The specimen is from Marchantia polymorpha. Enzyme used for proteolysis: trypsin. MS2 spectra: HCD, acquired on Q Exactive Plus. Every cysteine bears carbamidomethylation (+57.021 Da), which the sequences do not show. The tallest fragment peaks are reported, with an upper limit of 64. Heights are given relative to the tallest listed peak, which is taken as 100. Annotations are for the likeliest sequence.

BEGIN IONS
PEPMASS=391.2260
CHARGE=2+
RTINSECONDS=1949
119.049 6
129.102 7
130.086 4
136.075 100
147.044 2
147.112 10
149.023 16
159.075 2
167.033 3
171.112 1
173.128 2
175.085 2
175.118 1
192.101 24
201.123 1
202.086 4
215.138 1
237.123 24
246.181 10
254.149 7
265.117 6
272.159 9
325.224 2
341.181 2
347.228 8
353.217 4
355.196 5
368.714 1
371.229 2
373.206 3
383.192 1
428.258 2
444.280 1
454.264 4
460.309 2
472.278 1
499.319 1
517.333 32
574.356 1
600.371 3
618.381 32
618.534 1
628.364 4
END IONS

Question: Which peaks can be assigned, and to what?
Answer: 129.10: y1-18; 130.09: y1-17; 136.08: immonium Y; 147.11: y1; 159.08: internal TG; 171.11: internal GL; 173.13: internal TV-28; 201.12: internal TV; 215.14: internal LT; 237.12: a2; 246.18: y2; 254.15: internal TGL-18; 265.12: b2; 272.16: internal TGL; 347.23: y3; 371.23: internal GLTV; 373.21: internal TGLT; 460.31: y4; 499.32: y5-18; 517.33: y5; 600.37: y6-18; 618.38: y6

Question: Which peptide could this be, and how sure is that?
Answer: YTGLTVK (99%)